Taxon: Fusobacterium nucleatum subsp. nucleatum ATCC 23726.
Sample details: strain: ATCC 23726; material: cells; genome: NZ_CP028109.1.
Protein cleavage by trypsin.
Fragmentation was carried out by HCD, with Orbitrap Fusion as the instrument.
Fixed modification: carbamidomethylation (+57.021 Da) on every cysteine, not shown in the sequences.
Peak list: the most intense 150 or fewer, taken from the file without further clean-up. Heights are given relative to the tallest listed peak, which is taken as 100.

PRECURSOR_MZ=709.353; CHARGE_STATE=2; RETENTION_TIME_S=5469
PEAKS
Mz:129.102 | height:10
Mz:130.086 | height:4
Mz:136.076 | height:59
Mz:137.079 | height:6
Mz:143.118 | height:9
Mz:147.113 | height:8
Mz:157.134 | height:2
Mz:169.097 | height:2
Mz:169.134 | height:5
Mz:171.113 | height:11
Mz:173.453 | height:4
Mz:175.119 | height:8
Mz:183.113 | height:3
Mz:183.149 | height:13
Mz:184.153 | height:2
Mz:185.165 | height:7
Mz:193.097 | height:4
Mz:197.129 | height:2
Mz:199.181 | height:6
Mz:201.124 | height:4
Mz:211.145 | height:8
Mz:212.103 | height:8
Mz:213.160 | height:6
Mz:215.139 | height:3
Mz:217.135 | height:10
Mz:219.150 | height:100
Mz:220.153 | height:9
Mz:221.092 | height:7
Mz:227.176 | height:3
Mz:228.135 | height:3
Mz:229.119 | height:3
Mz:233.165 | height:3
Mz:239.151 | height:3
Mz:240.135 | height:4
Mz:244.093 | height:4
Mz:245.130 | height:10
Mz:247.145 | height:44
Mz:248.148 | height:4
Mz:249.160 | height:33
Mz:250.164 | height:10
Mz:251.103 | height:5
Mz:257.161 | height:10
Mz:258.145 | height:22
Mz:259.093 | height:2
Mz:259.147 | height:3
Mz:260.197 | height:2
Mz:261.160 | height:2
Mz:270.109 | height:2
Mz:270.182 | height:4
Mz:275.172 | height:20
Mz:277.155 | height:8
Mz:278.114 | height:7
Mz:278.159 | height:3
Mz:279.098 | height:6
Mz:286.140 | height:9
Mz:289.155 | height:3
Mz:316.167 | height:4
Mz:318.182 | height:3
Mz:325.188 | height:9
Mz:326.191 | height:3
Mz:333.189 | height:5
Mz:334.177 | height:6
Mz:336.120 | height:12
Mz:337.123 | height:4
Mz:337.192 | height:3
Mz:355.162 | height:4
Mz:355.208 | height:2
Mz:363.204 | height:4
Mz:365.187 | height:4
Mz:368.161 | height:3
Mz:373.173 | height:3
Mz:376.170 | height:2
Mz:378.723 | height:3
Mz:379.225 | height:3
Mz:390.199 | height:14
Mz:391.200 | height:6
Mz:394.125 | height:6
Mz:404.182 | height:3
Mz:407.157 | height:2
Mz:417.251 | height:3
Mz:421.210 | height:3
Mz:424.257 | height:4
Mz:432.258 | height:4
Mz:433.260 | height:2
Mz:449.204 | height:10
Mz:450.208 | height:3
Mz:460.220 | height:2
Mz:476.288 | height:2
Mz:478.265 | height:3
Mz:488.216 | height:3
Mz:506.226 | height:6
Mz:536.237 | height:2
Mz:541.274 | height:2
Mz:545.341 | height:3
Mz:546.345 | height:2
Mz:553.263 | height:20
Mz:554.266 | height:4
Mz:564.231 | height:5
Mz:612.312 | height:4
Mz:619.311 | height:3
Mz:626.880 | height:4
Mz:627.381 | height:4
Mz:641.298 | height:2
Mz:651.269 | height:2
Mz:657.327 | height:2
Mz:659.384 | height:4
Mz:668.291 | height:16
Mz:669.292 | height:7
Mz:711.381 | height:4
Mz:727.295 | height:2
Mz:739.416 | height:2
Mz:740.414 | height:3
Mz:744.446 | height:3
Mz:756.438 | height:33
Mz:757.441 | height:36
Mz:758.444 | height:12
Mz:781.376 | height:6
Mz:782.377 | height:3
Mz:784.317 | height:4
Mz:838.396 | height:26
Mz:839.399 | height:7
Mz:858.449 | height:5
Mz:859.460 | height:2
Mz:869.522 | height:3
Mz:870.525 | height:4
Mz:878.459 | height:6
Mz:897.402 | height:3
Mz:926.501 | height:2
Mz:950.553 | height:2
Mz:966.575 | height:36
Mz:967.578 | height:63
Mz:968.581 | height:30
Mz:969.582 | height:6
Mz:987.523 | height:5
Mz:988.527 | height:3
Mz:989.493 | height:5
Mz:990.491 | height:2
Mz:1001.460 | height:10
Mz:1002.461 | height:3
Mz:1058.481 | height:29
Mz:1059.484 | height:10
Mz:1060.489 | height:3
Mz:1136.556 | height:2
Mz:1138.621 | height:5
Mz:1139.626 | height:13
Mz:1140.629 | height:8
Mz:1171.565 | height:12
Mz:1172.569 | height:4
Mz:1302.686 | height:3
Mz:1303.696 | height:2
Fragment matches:
y1	147.113
y2	275.172
y3	390.199
y4	553.263
y5	668.291
y6	781.376
y7	838.396
y8	1001.460
y9	1058.481
y10	1171.565
b2	247.145
b4	417.251
y1-H2O	129.102
y1-NH3	130.086
y2-H2O	257.161
y2-NH3	258.145
y3-NH3	373.173
y4-NH3	536.237
y5-NH3	651.269
a2	219.150
internal VIG	270.182
internal GYG	278.114
internal GLD	286.140
internal IGYG	391.200
internal DYD	394.125
internal YDQ	407.157
immonium Y	136.076
immonium Y M+1	137.079
a2 M+1	220.153
b2 M+1	248.148
y2-NH3 M+1	259.147
y4 M+1	554.266
y5 M+1	669.292
y6 M+1	782.377
y7 M+1	839.399
y8 M+1	1002.461
y9 M+1	1059.484
y9 M+2	1060.489
y10 M+1	1172.569
Candidate: FVIGYGLDYDQK 99%
Modified residues: none
Chemical formula: C67H96N14O20
Calculated monoisotopic mass: 1416.6925 Da
Bonds covered: 10 of 11
Taxon: Fusobacterium nucleatum
Probable second peptide in the scan: IYGDPLPNIVSAR, charge 2, m/z 707.89; its peaks: y1 175.119, b2 277.155, y3 333.189, b3 334.177, y4 432.258, b4 449.204, y5 545.341, y6 659.384, y7 756.438, y8 869.522, y9 966.575, y11 1138.621